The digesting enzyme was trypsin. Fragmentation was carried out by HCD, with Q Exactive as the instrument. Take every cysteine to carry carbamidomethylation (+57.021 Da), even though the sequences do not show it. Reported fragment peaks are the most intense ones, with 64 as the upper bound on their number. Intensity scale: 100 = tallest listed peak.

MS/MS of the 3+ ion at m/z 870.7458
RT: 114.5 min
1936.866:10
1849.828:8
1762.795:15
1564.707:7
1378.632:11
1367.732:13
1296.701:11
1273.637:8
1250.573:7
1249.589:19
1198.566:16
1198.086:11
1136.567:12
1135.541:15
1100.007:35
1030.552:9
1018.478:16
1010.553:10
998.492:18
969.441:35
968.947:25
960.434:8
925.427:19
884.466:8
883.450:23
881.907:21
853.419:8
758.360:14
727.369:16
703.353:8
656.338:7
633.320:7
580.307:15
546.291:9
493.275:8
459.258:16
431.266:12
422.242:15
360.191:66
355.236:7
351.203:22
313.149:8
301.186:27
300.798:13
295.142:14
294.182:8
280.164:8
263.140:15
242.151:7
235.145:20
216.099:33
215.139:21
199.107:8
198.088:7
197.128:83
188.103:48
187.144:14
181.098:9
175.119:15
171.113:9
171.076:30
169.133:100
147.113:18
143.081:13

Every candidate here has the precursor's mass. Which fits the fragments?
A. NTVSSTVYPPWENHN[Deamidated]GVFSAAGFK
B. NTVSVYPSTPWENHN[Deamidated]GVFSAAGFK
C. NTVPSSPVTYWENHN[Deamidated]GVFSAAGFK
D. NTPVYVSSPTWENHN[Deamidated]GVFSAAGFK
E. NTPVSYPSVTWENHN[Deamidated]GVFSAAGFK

Candidate D. Matched ions (b and y): 15 for A, 19 for B, 16 for C, 24 for D and 17 for E.

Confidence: 99%
Matched peaks:
mz,ion
147.113,y1
294.182,y2
351.203,y3
422.242,y4
493.275,y5
580.307,y6
727.369,y7
883.450,y9
998.492,y10
1135.541,y11
1249.589,y12
1378.632,y13
1564.707,y14
1762.795,y16
881.907,y16^2+
1849.828,y17
925.427,y17^2+
1936.866,y18
968.947,y18^2+
1018.478,y19^2+
1100.007,y20^2+
1198.086,y22^2+
216.099,b2
313.149,b3
960.434,y18-NH3^2+
198.088,b2-H2O
295.142,b3-H2O
656.338,b6-H2O
188.103,a2
143.081,internal-AA
169.133,internal-PV-CO
171.113,internal-TP-CO
181.098,internal-TP-H2O
197.128,internal-PV
199.107,internal-TP
235.145,internal-VY-CO
263.140,internal-VY
360.191,internal-PVY
459.258,internal-PVYV
546.291,internal-PVYVS
633.320,internal-PVYVSS
969.441,y18^2+ isotope